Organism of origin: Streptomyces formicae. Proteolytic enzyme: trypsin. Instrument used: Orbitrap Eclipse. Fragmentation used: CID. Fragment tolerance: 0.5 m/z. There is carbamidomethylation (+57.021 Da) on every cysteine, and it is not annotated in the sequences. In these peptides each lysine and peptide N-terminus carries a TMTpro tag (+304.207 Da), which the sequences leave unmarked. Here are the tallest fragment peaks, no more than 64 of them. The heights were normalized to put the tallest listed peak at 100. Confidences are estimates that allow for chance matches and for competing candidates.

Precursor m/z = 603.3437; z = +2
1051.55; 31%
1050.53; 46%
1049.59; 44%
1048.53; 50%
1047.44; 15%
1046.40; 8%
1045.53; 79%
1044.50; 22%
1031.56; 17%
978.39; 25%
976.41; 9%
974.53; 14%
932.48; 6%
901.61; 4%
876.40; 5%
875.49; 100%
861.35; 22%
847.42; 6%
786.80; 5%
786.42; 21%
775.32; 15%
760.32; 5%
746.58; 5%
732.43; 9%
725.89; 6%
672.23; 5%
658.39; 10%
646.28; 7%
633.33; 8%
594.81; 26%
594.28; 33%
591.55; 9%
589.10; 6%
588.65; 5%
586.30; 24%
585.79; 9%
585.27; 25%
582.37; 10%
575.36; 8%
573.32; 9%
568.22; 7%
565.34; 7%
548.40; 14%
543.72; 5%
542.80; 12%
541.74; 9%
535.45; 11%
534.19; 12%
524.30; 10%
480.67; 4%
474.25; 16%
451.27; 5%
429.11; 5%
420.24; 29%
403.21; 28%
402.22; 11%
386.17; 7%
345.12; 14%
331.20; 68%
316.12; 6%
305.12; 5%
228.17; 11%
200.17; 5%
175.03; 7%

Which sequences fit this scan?
DIINDGVR
Estimated confidence: 0.99
Also possible: nothing close

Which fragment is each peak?
875.49 [b5] | 331.20 [y3] | 594.28 [p-H2O++] | 420.24 [b1] | 786.42 [y7] | 1031.56 [b7] | 732.43 [a4] | 646.28 [b3] | 175.03 [y1] | 847.42 [a5] | 932.48 [b6] | 876.40 [b5 M+1] | 429.11 [y4-NH3] | 760.32 [b4]

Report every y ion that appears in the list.
y1, y3 and y7.

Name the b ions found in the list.
b1, b3, b4, b5, b6 and b7.